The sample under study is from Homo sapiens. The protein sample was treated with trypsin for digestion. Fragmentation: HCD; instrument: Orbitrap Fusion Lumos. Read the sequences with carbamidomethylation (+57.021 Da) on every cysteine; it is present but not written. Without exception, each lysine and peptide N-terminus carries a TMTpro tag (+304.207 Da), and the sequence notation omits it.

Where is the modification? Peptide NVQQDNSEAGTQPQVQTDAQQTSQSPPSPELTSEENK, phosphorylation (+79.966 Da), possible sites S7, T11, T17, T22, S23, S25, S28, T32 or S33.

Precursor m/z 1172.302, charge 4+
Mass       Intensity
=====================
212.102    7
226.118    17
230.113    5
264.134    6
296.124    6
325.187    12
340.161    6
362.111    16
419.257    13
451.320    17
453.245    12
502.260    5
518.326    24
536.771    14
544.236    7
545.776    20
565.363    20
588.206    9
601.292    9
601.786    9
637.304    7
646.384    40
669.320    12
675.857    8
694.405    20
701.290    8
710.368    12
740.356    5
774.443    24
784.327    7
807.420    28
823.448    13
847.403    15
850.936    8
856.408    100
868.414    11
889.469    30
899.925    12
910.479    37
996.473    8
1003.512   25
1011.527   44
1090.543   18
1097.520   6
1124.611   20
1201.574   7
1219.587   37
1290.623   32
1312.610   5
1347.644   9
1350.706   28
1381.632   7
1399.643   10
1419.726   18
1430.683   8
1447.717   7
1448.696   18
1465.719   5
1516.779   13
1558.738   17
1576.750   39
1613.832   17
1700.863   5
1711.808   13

The peptide is NVQQDNSEAGTQPQVQTDAQQTSQSPPS[+79.9663]PELTSEENK; the site is S28. The assignment to S28 agrees with y12^2+ at 856.408 and y12 at 1711.808, while the assignment to S25 does not. It is S28, and not T32, that fits y6 at 1011.527, y7 at 1124.611 and y9 at 1350.706. ion(s): y12^2+ at 856.408, y13^2+ at 899.925 and y12 at 1711.808 | fits: S28 | does not fit: S23.

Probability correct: 0.99
Peak identities:
451.320 → y1
565.363 → y2
694.405 → y3
823.448 → y4
910.479 → y5
1011.527 → y6
1124.611 → y7
1350.706 → y9
675.857 → y9^2+
1711.808 → y12
856.408 → y12^2+
899.925 → y13^2+
419.257 → b1
518.326 → b2
646.384 → b3
774.443 → b4
889.469 → b5
1003.512 → b6
1090.543 → b7
1219.587 → b8
1290.623 → b9
1347.644 → b10
1448.696 → b11
1576.750 → b12
1419.726 → y10-H3PO4
710.368 → y10-H3PO4^2+
1516.779 → y11-H3PO4
1613.832 → y12-H3PO4
807.420 → y12-H3PO4^2+
847.403 → y12-H2O^2+
1700.863 → y13-H3PO4
850.936 → y13-H3PO4^2+
1201.574 → b8-H2O
1430.683 → b11-H2O
1558.738 → b12-H2O
212.102 → int TQ-H2O
226.118 → int QP
230.113 → int TQ
325.187 → int PQV
362.111 → int PPS[+79.9663]
453.245 → int QPQV
588.206 → int PPS[+79.9663]PE
669.320 → int PQVQTD
701.290 → int PPS[+79.9663]PEL